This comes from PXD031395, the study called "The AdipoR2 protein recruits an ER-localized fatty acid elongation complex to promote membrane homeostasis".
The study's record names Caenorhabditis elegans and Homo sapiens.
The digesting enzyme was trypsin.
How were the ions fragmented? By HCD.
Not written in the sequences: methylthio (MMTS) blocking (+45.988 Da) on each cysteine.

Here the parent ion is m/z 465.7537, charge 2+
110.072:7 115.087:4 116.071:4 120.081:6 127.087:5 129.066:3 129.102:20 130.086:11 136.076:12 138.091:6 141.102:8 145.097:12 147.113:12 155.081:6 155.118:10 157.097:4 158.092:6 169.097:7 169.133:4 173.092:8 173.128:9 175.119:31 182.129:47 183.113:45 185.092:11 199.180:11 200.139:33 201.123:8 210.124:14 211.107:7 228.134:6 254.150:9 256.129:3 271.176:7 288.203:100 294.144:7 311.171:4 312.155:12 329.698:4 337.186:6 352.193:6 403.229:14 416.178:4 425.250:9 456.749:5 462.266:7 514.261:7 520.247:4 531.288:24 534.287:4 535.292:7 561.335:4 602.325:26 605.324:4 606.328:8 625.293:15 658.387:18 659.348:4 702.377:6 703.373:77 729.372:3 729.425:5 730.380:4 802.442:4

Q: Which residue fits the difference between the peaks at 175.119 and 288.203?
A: Gap of 113.084 observed, consistent with residue mass 113.084 for leucine or isoleucine (L/I).

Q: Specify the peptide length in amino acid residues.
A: Length: 8 residues.

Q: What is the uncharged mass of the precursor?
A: 929.493 Da, where the mass equals 2 times (m/z − 1.00728).

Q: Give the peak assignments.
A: 175.119 y1+; 288.203 y2+; 403.229 y3+; 531.288 y4+; 602.325 y5+; 703.373 y6+; 352.193 y6++; 802.442 y7+; 228.134 b2+; 158.092 y1-NH3+; 271.176 y2-NH3+; 514.261 y4-NH3+; 210.124 b2-H2O+; 211.107 b2-NH3+; 311.171 b3-H2O+; 312.155 b3-NH3+; 625.293 b6-H2O+; 200.139 a2+; 456.749 prec-H2O++; 145.097 TA-CO internal; 155.081 TA-H2O internal; 173.092 TA internal; 173.128 VT-CO internal; 183.113 VT-H2O internal; 201.123 VT internal; 416.178 TAQD internal

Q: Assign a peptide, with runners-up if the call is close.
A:
1. QVTAQDIR: very strong, 99%

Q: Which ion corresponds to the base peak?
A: The ion at m/z 288.203 is y2+, corresponding to the last 2 residues (IR), charge 1+.